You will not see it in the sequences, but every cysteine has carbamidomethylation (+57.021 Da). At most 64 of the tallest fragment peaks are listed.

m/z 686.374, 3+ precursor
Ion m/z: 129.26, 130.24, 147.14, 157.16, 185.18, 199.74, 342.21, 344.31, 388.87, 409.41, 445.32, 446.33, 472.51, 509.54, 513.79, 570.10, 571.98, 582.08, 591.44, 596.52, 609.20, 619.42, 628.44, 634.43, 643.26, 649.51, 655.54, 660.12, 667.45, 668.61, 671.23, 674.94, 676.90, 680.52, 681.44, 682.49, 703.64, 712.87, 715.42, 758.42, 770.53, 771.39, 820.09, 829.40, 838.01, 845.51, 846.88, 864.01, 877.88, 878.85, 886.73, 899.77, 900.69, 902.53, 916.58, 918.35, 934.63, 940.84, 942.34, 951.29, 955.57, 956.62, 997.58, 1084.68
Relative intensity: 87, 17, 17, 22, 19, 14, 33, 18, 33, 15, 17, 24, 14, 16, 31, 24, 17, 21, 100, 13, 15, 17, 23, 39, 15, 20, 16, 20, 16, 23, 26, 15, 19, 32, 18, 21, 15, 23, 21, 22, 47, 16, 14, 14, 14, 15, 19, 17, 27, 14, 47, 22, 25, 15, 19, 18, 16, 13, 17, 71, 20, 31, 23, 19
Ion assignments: 147.14 -> y1; 445.32 -> y4; 671.23 -> y6; 997.58 -> y9; 1084.68 -> y10; 712.87 -> y13²⁺; 770.53 -> y14²⁺; 886.73 -> y16²⁺; 591.44 -> y16³⁺; 951.29 -> y17²⁺; 634.43 -> y17³⁺; 157.16 -> b2; 899.77 -> b17²⁺; 129.26 -> a2 or y1-H2O; 680.52 -> prec-H2O³⁺
First choice: GVETMDKVISGIRPEANLK (prob. 0.99)
PTMs: none
Monoisotopic mass: 2056.0987 Da
Bond coverage: 10 of 18
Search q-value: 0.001

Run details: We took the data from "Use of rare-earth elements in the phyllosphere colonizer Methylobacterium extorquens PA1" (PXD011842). The sample originates from Methylorubrum extorquens PA1. Sample conditions: strain: PA1; material: bacterial cells. The peptides come from proteins digested with trypsin. Note that the data were acquired on Orbitrap Fusion with HCD fragmentation. Fragment masses are of low resolution, good to about 0.5 m/z.